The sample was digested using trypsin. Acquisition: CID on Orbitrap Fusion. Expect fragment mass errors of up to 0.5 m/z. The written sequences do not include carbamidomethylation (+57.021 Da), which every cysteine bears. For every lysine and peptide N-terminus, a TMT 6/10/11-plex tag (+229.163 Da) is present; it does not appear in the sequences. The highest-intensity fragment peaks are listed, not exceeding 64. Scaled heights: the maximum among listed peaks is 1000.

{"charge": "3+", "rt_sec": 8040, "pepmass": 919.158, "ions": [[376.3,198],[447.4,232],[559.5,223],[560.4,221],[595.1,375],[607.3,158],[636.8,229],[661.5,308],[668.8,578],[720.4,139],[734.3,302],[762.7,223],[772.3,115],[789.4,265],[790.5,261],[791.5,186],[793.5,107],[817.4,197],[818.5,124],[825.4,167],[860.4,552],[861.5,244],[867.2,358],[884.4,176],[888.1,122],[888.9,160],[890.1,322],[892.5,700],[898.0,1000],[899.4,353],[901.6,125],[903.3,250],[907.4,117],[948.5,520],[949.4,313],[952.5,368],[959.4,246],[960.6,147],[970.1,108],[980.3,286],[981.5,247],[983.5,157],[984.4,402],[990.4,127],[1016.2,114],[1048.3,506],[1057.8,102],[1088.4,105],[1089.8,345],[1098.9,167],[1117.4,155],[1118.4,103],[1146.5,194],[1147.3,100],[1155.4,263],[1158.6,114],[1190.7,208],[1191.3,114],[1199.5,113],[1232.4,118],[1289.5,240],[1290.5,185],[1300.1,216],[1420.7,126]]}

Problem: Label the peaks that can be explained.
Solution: y1 = 376.3, y2 = 447.4, y4 = 661.5, y5 = 789.4, y6 = 860.4, y7 = 959.4, y8 = 1088.4, y10 = 1232.4, y11 = 1289.5, y12 = 1420.7, y16^2 = 970.1, b3 = 607.3, b5 = 817.4, b6 = 980.3, b7 = 1117.4, b7^2 = 559.5, b8^2 = 595.1, b9^2 = 668.8, b10^2 = 734.3, b11^2 = 762.7, b14^2 = 899.4, b15^2 = 948.5, b16^2 = 984.4, b17^2 = 1048.3, b19^2 = 1155.4, b20^2 = 1190.7, y5-NH3 = 772.3, y9-NH3 = 1158.6, b13-H2O^2 = 825.4, b5+i = 818.5, y6+i = 861.5, b7+i = 1118.4, y11+i = 1290.5

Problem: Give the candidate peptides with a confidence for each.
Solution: YTLPLYHAM(ox)MGGSEVAQTLAK, probability 0.85; or YTLPLYHAMM(ox)GGSEVAQTLAK, probability 0.15

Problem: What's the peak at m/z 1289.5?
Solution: The peak at m/z 1289.5 is assigned to y11, which represents the last 11 residues (GGSEVAQTLAK), charge 1+.